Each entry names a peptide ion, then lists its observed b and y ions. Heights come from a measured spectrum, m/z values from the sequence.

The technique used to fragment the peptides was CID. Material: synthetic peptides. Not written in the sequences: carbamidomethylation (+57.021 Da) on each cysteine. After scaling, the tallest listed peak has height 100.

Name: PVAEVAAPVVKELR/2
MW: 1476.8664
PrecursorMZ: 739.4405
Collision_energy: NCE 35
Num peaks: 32
268.1656 9 b3
288.2030 11 y2
397.2082 25 b4
417.2456 3 y3
420.7687 1 y7 2+
456.2873 2 y8 2+
491.8058 2 y9 2+
496.2766 18 b5
531.3213 1 b11 2+
541.3400 2 y10 2+
545.3406 7 y4
567.3137 19 b6
595.8426 1 b12 2+
605.8613 5 y11 2+
638.3508 21 b7
641.3799 39 y12 2+
644.4090 4 y5
652.3846 1 b13 2+
690.9141 3 y13 2+
743.4774 1 y6
834.4720 2 b9
840.5302 100 y7
911.5673 55 y8
933.5404 3 b10
982.6044 80 y9
1061.6354 1 b11
1081.6729 25 y10
1190.6780 15 b12
1210.7155 8 y11
1281.7526 11 y12
1303.7620 3 b13
1380.8209 1 y13

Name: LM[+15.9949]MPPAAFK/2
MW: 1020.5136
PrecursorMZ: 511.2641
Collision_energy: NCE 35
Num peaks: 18
147.1128 1 y1
261.1267 35 b2
267.1577 1 y5 2+
294.1812 2 y2
365.2183 3 y3
381.2044 1 y7 2+
392.1672 22 b3
436.2554 1 y4
454.7221 22 y8 2+
489.2200 3 b4
533.3082 3 y5
586.2728 1 b5
630.3610 62 y6
657.3099 2 b6
728.3470 3 b7
761.4014 100 y7
875.4154 4 b8
908.4368 1 y8

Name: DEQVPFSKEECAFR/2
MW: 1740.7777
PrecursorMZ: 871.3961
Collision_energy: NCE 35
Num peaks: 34
245.0768 1 b2
322.1874 1 y2
373.1354 14 b3
393.2245 1 y3
466.2296 1 b8 2+
470.2213 1 y7 2+
472.2038 6 b4
513.7373 2 y8 2+
553.2551 5 y4
569.2566 1 b5
587.2715 2 y9 2+
635.7979 42 y10 2+
675.2875 1 b11 2+
682.2977 5 y5
685.3321 9 y11 2+
710.8061 1 b12 2+
716.3250 1 b6
749.3614 6 y12 2+
784.3403 1 b13 2+
803.3570 1 b7
811.3403 9 y6
813.8827 26 y13 2+
931.4520 1 b8
939.4353 6 y7
1026.4673 10 y8
1060.4945 2 b9
1173.5358 5 y9
1189.5371 3 b10
1270.5885 100 y10
1349.5677 1 b11
1369.6569 3 y11
1420.6050 1 b12
1497.7155 1 y12
1567.6733 1 b13

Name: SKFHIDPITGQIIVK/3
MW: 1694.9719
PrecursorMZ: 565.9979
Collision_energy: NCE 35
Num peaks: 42
180.1363 1 y3 2+
182.1050 1 b3 2+
216.1343 2 b2
246.1812 3 y2
250.6344 1 b4 2+
300.7076 1 y5 2+
307.1765 1 b5 2+
329.2183 1 y6 2+
359.2653 2 y3
363.2027 1 b3
364.6899 29 b6 2+
379.7422 9 y7 2+
413.2163 9 b7 2+
436.2842 1 y8 2+
469.7584 63 b8 2+
472.3493 4 y4
484.8106 78 y9 2+
500.2616 8 b4
520.2822 27 b9 2+
542.3240 6 y10 2+
548.7929 10 b10 2+
598.8661 1 y11 2+
600.4079 5 y5
613.3456 12 b5
657.4294 30 y6
667.3956 3 y12 2+
669.3643 6 b12 2+
725.9062 6 b13 2+
728.3726 49 b6
740.9297 14 y13 2+
758.4771 100 y7
775.4405 12 b14 2+
804.9772 1 y14 2+
825.4254 4 b7
871.5612 3 y8
938.5094 7 b8
968.6139 19 y9
1039.5571 1 b9
1083.6409 1 y10
1096.5786 1 b10
1196.7249 1 y11
1224.6372 1 b11

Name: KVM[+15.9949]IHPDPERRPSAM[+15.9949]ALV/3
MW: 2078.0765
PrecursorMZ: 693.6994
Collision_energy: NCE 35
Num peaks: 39
228.1707 1 b2
231.1703 1 y2
302.2074 1 y3
313.1782 1 b5 2+
375.2061 1 b3
419.2180 1 b7 2+
449.2428 1 y4
488.2901 2 b4
508.7871 12 y9 2+
520.2800 1 y5
573.3084 2 y10 2+
607.3120 4 y6
610.3162 3 b10 2+
621.8348 100 y11 2+
625.3490 9 b5
679.3483 2 y12 2+
688.3668 1 b11 2+
704.3647 1 y7
722.4018 1 b6
727.8746 6 y13 2+
736.8932 1 b12 2+
780.4092 1 b13 2+
796.4041 7 y14 2+
837.4287 66 b7
852.9462 7 y15 2+
860.4658 2 y8
889.4454 1 b15 2+
924.9640 2 b16 2+
926.4639 10 y16 2+
934.4815 1 b8
975.9980 7 y17 2+
981.5060 4 b17 2+
1016.5670 1 y9
1063.5240 2 b9
1145.6095 1 y10
1219.6252 1 b10
1242.6624 1 y11
1357.6892 1 y12
1454.7421 1 y13

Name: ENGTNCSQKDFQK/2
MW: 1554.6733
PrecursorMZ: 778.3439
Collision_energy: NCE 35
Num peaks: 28
244.0928 1 b2
275.1714 9 y2
397.2138 1 y6 2+
402.1619 3 b4
422.2398 88 y3
516.2049 11 b5
520.7451 9 y8 2+
537.2667 89 y4
567.7277 2 b10 2+
641.2618 16 b11 2+
656.8011 100 y11 2+
665.3617 43 y5
676.2355 4 b6
705.2911 40 b12 2+
713.8226 95 y12 2+
763.2675 11 b7
793.4203 4 y6
880.4523 42 y7
891.3261 12 b8
1019.4211 13 b9
1040.4829 35 y8
1134.4480 51 b10
1154.5259 20 y9
1255.5736 2 y10
1281.5165 25 b11
1312.5950 2 y11
1409.5751 37 b12
1426.6379 1 y12

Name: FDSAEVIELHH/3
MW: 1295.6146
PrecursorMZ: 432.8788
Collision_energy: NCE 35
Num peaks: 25
147.0715 1 y2 2+
156.0768 4 y1
203.6135 1 y3 2+
263.1026 24 b2
268.1348 2 y4 2+
293.1357 2 y2
324.6768 18 y5 2+
350.1347 2 b3
374.2110 7 y6 2+
406.2197 12 y3
421.1718 6 b4
438.7323 3 y7 2+
474.2509 6 y8 2+
517.7669 100 y9 2+
535.2623 33 y4
550.2144 9 b5
571.2798 4 b10 2+
575.2804 42 y10 2+
648.3464 13 y5
649.2828 24 b6
747.4148 2 y6
762.3668 3 b7
876.4574 1 y7
891.4094 1 b8
1004.4935 1 b9

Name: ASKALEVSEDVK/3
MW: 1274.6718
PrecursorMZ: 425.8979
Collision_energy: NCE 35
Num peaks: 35
144.0893 1 b3 2+
147.1128 3 y1
159.0764 3 b2
181.1077 1 y3 2+
236.1499 1 b5 2+
245.6290 1 y4 2+
246.1812 28 y2
287.1714 7 b3
289.1450 28 y5 2+
300.6712 32 b6 2+
338.6792 50 y6 2+
350.2054 50 b7 2+
358.2085 1 b4
361.2082 5 y3
393.7214 16 b8 2+
403.2005 5 y7 2+
458.2427 2 b9 2+
459.7426 1 y8 2+
471.2926 10 b5
490.2508 19 y4
495.2611 1 y9 2+
515.7562 22 b10 2+
559.3086 13 y10 2+
565.2904 4 b11 2+
577.2828 100 y5
600.3351 62 b6
602.8246 11 y11 2+
676.3512 31 y6
699.4036 15 b7
786.4356 1 b8
805.3938 1 y7
915.4782 1 b9
918.4778 1 y8
989.5150 1 y9
1030.5051 1 b10

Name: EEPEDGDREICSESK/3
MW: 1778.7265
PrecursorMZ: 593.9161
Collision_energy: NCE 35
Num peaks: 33
234.1448 3 y2
259.0925 5 b2
305.6287 1 y5 2+
356.1452 1 b3
362.1707 5 y6 2+
363.1874 2 y3
426.6920 2 y7 2+
450.2195 7 y4
485.1878 3 b4
504.7426 10 y8 2+
529.2071 13 b9 2+
562.2560 24 y9 2+
590.7668 1 y10 2+
600.2148 1 b5
610.2501 20 y5
648.2803 28 y11 2+
657.2362 5 b6
709.2805 9 b12 2+
712.8016 10 y12 2+
723.3342 6 y6
761.3279 100 y13 2+
773.8018 6 b13 2+
817.3177 5 b14 2+
825.8492 6 y14 2+
852.3768 3 y7
928.3643 2 b8
1008.4778 1 y8
1057.4069 4 b9
1123.5048 1 y9
1180.5262 1 y10
1295.5532 1 y11
1424.5958 1 y12
1546.5962 1 b13

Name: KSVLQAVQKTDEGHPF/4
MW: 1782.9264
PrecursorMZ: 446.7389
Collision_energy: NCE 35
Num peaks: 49
158.1050 1 b3 2+
166.0863 10 y1
200.6026 1 y3 2+
214.6470 1 b4 2+
216.1343 1 b2
229.1133 1 y4 2+
263.1390 4 y2
278.6763 26 b5 2+
314.1949 15 b6 2+
315.2027 9 b3
328.2063 1 b9 3+
351.1481 2 y6 2+
353.5016 4 y9 3+
361.8889 1 b10 3+
363.7291 17 b7 2+
386.5244 23 y10 3+
400.1979 3 y3
400.2312 3 b11 3+
401.6719 3 y7 2+
410.2034 22 y11 3+
428.2867 37 b4
452.8896 5 y12 3+
457.2194 3 y4
462.2525 1 b13 3+
465.7194 3 y8 2+
490.5843 2 y13 3+
491.8058 1 b9 2+
507.9388 6 b14 3+
529.7487 100 y9 2+
540.2898 4 b15 3+
542.3297 1 b10 2+
552.6178 2 y15 3+
556.3453 21 b5
579.2829 68 y10 2+
586.2620 15 y5
599.8431 1 b11 2+
614.8015 79 y11 2+
627.3824 21 b6
664.3644 1 b12 2+
678.8307 2 y12 2+
701.2889 1 y6
726.4509 4 b7
735.3728 1 y13 2+
761.4046 1 b14 2+
802.3366 1 y7
828.4230 1 y15 2+
854.5094 1 b8
930.4316 1 y8
982.6044 1 b9

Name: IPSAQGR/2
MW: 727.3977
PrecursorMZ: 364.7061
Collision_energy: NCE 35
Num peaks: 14
175.1190 1 y1
211.1441 14 b2
216.1217 1 y4 2+
232.1404 1 y2
259.6377 3 y5 2+
298.1761 3 b3
308.1641 100 y6 2+
360.1990 5 y3
369.2133 1 b4
431.2361 6 y4
497.2718 1 b5
518.2681 36 y5
554.2933 1 b6
615.3209 7 y6

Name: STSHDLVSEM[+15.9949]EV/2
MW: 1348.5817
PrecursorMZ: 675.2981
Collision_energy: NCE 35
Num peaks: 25
247.1288 2 y2
321.1481 1 b6 2+
394.1642 15 y3
413.1779 1 b4
414.1983 1 b8 2+
478.7196 1 b9 2+
523.2068 5 y4
528.2049 3 b5
537.7422 1 y9 2+
552.2373 7 b10 2+
581.2582 2 y10 2+
610.2389 58 y5
616.7586 50 b11 2+
631.7821 1 y11 2+
641.2889 11 b6
709.3073 8 y6
740.3574 100 b7
822.3914 2 y7
827.3893 13 b8
937.4183 1 y8
956.4319 20 b9
1074.4772 1 y9
1103.4674 18 b10
1161.5093 1 y10
1232.5100 2 b11

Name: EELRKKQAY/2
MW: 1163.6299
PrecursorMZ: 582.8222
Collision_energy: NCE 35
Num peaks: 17
182.0812 14 y1
253.1183 3 y2
259.0925 3 b2
372.1765 13 b3
381.1768 22 y3
453.7796 100 y7 2+
456.7667 34 b7 2+
492.2853 94 b8 2+
509.2718 17 y4
518.3009 47 y8 2+
528.2776 7 b4
637.3668 11 y5
656.3726 15 b5
784.4676 43 b6
793.4679 32 y6
906.5519 10 y7
912.5261 4 b7